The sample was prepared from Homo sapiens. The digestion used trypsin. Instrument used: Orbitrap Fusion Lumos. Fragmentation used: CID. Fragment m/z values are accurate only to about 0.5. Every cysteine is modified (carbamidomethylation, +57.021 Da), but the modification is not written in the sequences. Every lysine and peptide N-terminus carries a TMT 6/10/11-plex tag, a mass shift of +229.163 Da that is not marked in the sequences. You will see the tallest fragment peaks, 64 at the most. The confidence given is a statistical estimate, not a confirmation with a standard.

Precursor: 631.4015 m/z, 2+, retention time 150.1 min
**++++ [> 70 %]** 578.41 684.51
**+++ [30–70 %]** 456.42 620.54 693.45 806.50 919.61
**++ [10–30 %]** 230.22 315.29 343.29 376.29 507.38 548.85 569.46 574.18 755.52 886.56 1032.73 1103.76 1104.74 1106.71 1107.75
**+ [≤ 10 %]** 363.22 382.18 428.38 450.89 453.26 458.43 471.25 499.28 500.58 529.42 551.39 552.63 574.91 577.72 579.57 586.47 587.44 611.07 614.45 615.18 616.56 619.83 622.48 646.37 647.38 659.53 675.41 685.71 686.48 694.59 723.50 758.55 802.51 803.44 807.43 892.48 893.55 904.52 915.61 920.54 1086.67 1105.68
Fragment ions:
ion	m/z
y1	376.29
y2	507.38
y3	578.41
y4	693.45
y5	806.50
y6	919.61
b1	343.29
b2	456.42
b3	569.46
b4	684.51
b5	755.52
b6	886.56
y4-H2O	675.41
b3-H2O	551.39
a1	315.29
a2	428.38
parent-H2O^2+	622.48
y3 isotope	579.57
y4 isotope	694.59
y5 isotope	807.43
y6 isotope	920.54
Proposed sequence: LLLDAMK
Confidence in the match: 99%
PTMs: only the fixed ones
Mass error: +0.3 ppm
Bonds covered: 6 of 6
Source protein: Mitochondrial inner membrane protease ATP23 homolog (ATP23, Q9Y6H3)
Order not fixed by the main ion series: none